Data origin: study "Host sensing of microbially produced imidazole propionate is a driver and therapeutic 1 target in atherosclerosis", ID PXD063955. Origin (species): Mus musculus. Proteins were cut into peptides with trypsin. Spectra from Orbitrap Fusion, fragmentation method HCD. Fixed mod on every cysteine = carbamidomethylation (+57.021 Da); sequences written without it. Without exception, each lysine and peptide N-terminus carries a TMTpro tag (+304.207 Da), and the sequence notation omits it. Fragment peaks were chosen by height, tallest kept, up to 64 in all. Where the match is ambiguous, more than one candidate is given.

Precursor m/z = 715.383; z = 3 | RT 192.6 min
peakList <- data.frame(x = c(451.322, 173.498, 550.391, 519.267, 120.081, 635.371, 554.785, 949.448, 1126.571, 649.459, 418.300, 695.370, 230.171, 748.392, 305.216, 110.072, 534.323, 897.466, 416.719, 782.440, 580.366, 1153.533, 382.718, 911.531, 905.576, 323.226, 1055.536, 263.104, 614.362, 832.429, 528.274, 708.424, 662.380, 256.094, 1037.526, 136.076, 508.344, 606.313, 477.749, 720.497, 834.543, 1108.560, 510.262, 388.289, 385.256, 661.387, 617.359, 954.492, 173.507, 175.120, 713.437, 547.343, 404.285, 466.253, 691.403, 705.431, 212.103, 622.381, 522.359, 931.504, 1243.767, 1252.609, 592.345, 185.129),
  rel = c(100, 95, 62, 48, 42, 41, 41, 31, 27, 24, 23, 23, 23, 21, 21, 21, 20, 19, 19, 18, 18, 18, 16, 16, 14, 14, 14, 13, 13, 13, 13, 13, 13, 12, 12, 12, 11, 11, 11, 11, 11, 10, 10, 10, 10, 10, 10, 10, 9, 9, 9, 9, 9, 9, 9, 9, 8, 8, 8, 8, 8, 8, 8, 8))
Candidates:
  IEDGN[Deamidated]DFGVAIQEK: 0.95
PTMs: deamidation on N5
Chemical formula: C82[13C]14H152N18[15N]4O32
Calculated monoisotopic mass: 2143.1294 Da
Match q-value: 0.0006
Source protein: Proteasome activator complex subunit 2 (Psme2, P97372)
Location: 132-145
Taxon: Mus musculus
Stretches of unproven order: D3-D6, F7-G8, A10-I11
Ions assigned: imm F at 120.081 | intact tag at 305.216 | b(1) at 418.300 | y(1) at 451.322 | b(2) at 547.343 | y(2) at 580.366 | y(3)-NH3 at 691.403 | y(3) at 708.424 | b(6) at 949.448 | b(8) at 1153.533 | b(9) at 1252.609